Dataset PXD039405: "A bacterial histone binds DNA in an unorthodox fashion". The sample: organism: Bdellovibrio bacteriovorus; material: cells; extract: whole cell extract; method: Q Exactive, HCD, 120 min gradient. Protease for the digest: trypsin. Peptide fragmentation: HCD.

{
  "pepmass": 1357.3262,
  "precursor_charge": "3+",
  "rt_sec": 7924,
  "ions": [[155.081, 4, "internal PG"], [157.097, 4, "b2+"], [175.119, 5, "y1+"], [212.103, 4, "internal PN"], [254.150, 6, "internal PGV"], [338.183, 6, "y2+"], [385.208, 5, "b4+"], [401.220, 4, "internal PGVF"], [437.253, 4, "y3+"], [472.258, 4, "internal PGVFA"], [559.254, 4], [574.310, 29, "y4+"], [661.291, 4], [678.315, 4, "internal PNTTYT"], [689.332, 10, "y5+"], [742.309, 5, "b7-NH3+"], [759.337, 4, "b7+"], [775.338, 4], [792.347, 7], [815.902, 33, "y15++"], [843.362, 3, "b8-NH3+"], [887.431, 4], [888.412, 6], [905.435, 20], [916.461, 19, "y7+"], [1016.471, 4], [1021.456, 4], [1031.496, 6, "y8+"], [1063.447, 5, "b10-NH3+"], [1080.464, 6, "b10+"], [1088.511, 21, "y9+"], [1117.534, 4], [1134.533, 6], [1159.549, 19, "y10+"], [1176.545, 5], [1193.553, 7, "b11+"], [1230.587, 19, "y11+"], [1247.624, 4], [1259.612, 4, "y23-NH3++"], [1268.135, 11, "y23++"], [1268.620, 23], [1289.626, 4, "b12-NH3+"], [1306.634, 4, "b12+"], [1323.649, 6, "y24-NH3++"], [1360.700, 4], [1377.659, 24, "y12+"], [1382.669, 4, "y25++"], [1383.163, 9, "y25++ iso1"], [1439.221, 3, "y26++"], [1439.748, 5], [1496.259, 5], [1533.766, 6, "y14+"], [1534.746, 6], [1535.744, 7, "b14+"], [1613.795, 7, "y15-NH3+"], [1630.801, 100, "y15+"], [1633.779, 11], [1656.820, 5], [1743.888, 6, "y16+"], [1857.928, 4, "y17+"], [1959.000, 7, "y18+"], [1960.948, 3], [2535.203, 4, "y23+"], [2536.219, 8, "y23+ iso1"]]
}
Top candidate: GVLDMNETGYLITQPNTTYTNIPGVFAAGDVQDHVYR (0.99)
Mods: none
Mass error: +1.0 ppm
Bond coverage: 23 of 36
From protein: Thioredoxin reductase (B9G79_16505, A0A1Z3NC99)
Measured neutral mass: 4068.957 Da
Residues whose order the peaks leave open: G1-V2, L3-D4, M5-E7, T8-Y10, T13-Q14, P15-Y19, G24-V25, V31-Q32